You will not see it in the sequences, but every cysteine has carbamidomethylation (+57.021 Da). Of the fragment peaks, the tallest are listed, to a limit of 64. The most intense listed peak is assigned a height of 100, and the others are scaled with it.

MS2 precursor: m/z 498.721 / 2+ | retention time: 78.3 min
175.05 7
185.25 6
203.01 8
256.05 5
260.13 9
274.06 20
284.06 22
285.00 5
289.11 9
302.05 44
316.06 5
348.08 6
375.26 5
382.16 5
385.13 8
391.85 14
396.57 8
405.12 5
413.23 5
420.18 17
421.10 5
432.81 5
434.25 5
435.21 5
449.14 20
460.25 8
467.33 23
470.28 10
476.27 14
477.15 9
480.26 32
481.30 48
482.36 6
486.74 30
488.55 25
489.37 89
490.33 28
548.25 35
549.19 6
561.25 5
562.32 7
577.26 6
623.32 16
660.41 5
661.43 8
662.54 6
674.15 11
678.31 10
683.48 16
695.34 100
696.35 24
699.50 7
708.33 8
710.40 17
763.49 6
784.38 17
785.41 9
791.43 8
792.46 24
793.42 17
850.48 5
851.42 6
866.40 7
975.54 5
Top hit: DWFQMNR
Probability correct: 98%
Mods: none | Intensity explained: 43% | Bonds covered: 5 of 6 | Organism: Thermaerobacillus caldiproteolyticus | Precursor neutral mass: 995.427 Da
Ion assignments: {"175.05": "y(1)", "289.11": "y(2)", "420.18": "y(3)", "548.25": "y(4)", "695.34": "y(5)", "302.05": "b(2)", "449.14": "b(3)", "577.26": "b(4)", "708.33": "b(5)", "678.31": "y(5)-NH3", "284.06": "b(2)-H2O", "274.06": "a(2)", "489.37": "p-H2O++", "696.35": "y(5) isotope"}

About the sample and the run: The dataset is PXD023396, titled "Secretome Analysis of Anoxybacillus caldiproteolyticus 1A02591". This sample is of Thermaerobacillus caldiproteolyticus origin. Experimental condition: strain: 1A02591; material: culture supernatant (secretome); medium: casein medium (0.3% casein, 0.2% yeast extract, artificial seawater, pH 7.5); time: 12 h growth at 55°C; extract: TCA/acetone precipitated proteins, trypsin digest; genome: JAEILW000000000. Proteolytic enzyme: trypsin. Acquisition details: instrument LTQ Orbitrap Elite, fragmentation CID. Fragment m/z values are accurate only to about 0.5.